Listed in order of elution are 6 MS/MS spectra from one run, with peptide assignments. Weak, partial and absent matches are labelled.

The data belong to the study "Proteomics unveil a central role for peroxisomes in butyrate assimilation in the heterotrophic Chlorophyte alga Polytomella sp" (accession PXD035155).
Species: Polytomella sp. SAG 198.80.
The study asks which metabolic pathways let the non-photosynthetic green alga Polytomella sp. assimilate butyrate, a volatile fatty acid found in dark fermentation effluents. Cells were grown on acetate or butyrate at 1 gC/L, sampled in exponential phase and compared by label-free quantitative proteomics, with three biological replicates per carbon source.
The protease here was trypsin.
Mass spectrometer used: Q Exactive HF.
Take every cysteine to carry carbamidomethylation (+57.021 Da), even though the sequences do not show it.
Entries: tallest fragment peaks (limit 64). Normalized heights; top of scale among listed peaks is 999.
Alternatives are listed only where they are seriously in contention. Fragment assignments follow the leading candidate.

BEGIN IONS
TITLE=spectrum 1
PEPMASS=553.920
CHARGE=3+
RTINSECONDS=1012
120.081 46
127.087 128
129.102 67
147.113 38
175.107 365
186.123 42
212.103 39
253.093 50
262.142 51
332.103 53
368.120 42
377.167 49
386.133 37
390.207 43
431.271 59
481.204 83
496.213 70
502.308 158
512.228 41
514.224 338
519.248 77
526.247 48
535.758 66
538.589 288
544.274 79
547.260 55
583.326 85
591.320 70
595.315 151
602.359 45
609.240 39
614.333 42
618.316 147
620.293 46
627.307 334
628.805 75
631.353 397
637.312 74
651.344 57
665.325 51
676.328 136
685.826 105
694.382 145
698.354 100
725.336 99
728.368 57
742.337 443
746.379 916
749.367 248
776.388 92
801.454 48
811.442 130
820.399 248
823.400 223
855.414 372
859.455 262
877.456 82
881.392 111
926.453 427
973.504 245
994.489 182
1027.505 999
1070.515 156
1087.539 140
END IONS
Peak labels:
y1	147.113
y2	262.142
y3	377.167
y4	514.224
y5	627.307
y6	742.337
y7	855.414
y8	926.453
y9	1027.505
y1-H2O	129.102
y4-H2O	496.213
internal GCN	332.103
internal HDD	368.120
internal DIHD	481.204
Proposed peptides:
#1 AMGCNVTAIDIHDDK (high)
Matched intensity: 34%; Protein: Alcohol dehydrogenase-like C-terminal domain-containing protein (PPAR00522_LOCUS15429, A0A7S0V6N0); Order taken from the database: A1-V6

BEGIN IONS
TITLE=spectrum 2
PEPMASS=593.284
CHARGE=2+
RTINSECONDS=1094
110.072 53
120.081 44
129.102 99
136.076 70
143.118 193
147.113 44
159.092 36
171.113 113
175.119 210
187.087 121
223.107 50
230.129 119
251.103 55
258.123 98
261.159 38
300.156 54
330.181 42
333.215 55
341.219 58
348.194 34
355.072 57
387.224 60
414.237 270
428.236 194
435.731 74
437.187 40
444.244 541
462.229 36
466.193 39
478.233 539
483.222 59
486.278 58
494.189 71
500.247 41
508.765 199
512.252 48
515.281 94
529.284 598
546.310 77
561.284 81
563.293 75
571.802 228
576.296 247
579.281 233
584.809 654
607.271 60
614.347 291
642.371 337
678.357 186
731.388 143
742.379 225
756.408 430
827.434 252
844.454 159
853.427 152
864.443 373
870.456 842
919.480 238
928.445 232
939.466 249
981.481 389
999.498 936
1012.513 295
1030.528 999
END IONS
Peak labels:
y1	147.113
y4	478.233
y5	579.281
y8	928.445
b2	258.123
y1-H2O	129.102
y4-CH4SO	414.237
y5-CH4SO	515.281
y6-CH4SO	614.347
y8-CH4SO	864.443
a2	230.129
parent-CH4SO(2+)	561.284
imm. Y	136.076
imm. W	159.092
Proposed peptides:
#1 AWSYVTPM[Oxidation]SK (fairly high)
Matched intensity: 20%; Protein: Attractin/MKLN-like beta-propeller domain-containing protein (PPAR00522_LOCUS9740, A0A7S0UVS6); Order taken from the database: A1-W2, S3-V5, P7-S9

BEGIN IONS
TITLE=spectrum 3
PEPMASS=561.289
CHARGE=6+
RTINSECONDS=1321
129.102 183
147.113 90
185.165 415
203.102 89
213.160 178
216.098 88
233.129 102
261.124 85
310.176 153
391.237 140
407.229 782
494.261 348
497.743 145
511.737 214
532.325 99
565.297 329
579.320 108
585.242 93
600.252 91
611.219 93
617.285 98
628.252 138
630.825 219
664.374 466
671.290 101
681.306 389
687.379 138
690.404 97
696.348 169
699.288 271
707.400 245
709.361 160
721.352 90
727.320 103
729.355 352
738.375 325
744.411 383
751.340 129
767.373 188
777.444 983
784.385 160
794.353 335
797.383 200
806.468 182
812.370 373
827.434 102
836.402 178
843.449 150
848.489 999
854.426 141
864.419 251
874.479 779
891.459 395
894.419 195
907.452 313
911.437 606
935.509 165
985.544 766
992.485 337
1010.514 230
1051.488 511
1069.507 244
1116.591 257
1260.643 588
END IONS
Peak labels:
y4	532.325
y5(2+)	310.176
y6	690.404
y8	874.479
b8(2+)	511.737
y9-NH3	985.544
b13-H2O(2+)	767.373
a2	203.102
Proposed peptides:
#1 [Acetyl]-STKPHYEHMIDVAPGRPATETKPSASPIFR (low)

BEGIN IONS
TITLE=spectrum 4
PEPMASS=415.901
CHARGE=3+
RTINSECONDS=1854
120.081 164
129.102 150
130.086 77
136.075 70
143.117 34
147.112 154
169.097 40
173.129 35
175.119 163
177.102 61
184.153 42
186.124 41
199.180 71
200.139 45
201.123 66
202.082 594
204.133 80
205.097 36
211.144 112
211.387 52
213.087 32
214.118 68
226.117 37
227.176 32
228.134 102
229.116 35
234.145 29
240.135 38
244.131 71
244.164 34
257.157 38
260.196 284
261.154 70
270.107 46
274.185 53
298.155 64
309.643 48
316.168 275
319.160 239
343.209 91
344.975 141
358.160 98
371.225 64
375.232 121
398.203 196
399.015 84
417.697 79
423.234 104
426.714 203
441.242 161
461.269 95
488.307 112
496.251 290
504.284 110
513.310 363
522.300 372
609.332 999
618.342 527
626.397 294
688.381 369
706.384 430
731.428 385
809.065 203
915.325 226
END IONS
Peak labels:
y1	175.119
y2	274.185
y3	375.232
y4	522.300
y5	609.332
y6	706.384
b2	228.134
b4	441.242
y2-NH3	257.157
y4-H2O	504.284
b4-H2O	423.234
a2	200.139
internal NVPS	398.203
imm. F	120.081
Proposed peptides:
#1 QVVNVPSFTVR (high)
Matched intensity: 31%; Order taken from the database: Q1-V2, V3-N4

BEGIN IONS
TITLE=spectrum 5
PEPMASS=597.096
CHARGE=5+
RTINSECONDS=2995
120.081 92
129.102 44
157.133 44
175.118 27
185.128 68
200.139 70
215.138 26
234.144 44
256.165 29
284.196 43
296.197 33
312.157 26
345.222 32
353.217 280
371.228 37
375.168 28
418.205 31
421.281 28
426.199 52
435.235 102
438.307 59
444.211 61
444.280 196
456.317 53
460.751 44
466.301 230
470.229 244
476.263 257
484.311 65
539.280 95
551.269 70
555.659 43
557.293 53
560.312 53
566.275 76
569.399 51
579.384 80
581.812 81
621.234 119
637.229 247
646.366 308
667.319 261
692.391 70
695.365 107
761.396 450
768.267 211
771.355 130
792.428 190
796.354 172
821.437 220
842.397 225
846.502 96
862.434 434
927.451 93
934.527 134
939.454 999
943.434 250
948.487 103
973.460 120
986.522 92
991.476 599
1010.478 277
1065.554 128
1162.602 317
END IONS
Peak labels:
y2	234.144
y4	444.280
y6	692.391
y7	821.437
y8	934.527
y9	1065.554
y10	1162.602
y10(2+)	581.812
y14(2+)	792.428
y18(2+)	986.522
b3	375.168
b5	637.229
b6	768.267
y1-H2O	129.102
imm. F	120.081
Proposed peptides:
#1 KDMM[Oxidation]DMLEFAGLHGVKPMIETFPLSK (low)
#2 KDMMDM[Oxidation]LEFAGLHGVKPMIETFPLSK (very low)
#3 KDM[Oxidation]MDMLEFAGLHGVKPMIETFPLSK (very low)
Protein: Enoyl reductase (ER) domain-containing protein (PPAR00522_LOCUS15430, A0A7S0VAU5)

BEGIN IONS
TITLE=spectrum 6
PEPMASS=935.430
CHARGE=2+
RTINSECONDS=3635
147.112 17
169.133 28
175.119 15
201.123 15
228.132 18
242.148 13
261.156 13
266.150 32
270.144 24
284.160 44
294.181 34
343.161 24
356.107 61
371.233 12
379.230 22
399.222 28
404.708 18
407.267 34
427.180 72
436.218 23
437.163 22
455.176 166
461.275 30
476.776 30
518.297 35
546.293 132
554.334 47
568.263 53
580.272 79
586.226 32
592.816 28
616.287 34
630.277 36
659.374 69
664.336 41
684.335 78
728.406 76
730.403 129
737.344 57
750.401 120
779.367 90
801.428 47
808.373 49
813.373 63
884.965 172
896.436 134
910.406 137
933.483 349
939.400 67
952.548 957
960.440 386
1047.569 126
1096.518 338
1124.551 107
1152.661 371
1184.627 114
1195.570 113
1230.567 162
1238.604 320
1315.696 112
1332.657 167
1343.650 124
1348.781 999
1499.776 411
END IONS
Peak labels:
y1	147.112
y6	684.335
y7	813.373
y8	960.440
b3	356.107
b4	455.176
b5	568.263
b8	910.406
y11-CH4SO	1238.604
b4-H2O	437.163
a4	427.180
Proposed peptides:
#1 [Gln->pyro-Glu]-QDEVLDNIFEGYM[Oxidation]AVK (fairly high)
Matched intensity: 18%; Protein: Phosphate acetyltransferase (PPAR00522_LOCUS16379, A0A7S0VCB8); Order taken from the database: Q1-E3, D6-I8, G11-V15